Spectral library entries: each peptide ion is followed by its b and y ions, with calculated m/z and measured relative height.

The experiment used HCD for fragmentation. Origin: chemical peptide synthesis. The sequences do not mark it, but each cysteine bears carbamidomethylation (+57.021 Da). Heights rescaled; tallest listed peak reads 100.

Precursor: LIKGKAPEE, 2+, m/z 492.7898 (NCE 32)
148.060; 8 (y(1))
227.175; 12 (b(2))
277.103; 1 (y(2))
374.156; 32 (y(3))
379.706; 42 (y(7)++)
419.263; 4 (b(8)++)
445.193; 12 (y(4))
540.387; 2 (b(5))
573.288; 4 (y(5))
630.309; 46 (y(6))
758.404; 100 (y(7))
837.519; 2 (b(8))
871.488; 7 (y(8))

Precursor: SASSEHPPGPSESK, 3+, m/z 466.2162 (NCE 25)
159.076; 17 (b(2))
234.145; 5 (y(2))
246.108; 1 (b(3))
399.703; 6 (y(8)++)
468.233; 3 (y(9)++)
532.754; 2 (y(10)++)
576.270; 10 (y(11)++)
619.786; 100 (y(12)++)
655.305; 8 (y(13)++)
701.346; 3 (y(7))
798.399; 15 (y(8))

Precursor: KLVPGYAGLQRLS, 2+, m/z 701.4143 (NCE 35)
242.186; 8 (b(2))
341.255; 23 (b(3))
375.235; 1 (y(3))
503.294; 1 (y(4))
531.291; 13 (y(10)++)
580.825; 3 (y(11)++)
616.378; 1 (y(5))
673.399; 8 (y(6))
744.436; 8 (y(7))
907.500; 5 (y(8))
964.521; 11 (y(9))
1061.574; 100 (y(10))
1160.642; 11 (y(11))
1273.726; 5 (y(12))

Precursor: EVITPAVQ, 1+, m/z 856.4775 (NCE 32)
147.076; 7 (y(1))
229.118; 27 (b(2))
246.145; 37 (y(2))
317.182; 5 (y(3))
342.202; 12 (b(3))
414.235; 100 (y(4))
443.250; 13 (b(4))
515.282; 19 (y(5))
611.340; 6 (b(6))

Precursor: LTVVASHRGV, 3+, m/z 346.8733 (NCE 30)
215.139; 8 (b(2))
234.638; 2 (y(4)++)
278.154; 11 (y(5)++)
313.672; 19 (y(6)++)
331.209; 5 (y(3))
354.706; 3 (b(7)++)
363.206; 16 (y(7)++)
412.741; 4 (y(8)++)
463.264; 2 (y(9)++)
468.268; 12 (y(4))
555.300; 37 (y(5))
626.337; 100 (y(6))
725.405; 66 (y(7))

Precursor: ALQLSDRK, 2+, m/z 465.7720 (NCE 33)
147.113; 63 (y(1))
185.128; 32 (b(2))
253.140; 3 (y(4)++)
303.214; 33 (y(2))
313.187; 24 (b(3))
373.711; 14 (y(6)++)
418.241; 14 (y(3))
426.271; 3 (b(4))
430.253; 18 (y(7)++)
505.273; 66 (y(4))
618.357; 100 (y(5))
746.416; 81 (y(6))
859.500; 2 (y(7))

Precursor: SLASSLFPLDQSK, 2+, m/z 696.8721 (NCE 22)
201.123; 29 (b(2))
234.145; 5 (y(2))
272.160; 19 (b(3))
359.193; 12 (b(4))
362.203; 3 (y(3))
446.225; 5 (b(5))
477.230; 6 (y(4))
559.309; 18 (b(6))
561.295; 3 (y(10)++)
596.814; 14 (y(11)++)
687.367; 100 (y(6))
706.377; 17 (b(7))
834.436; 86 (y(7))
947.520; 23 (y(8))
1034.552; 24 (y(9))
1121.584; 31 (y(10))
1159.599; 2 (b(11))
1192.621; 28 (y(11))
1246.631; 2 (b(12))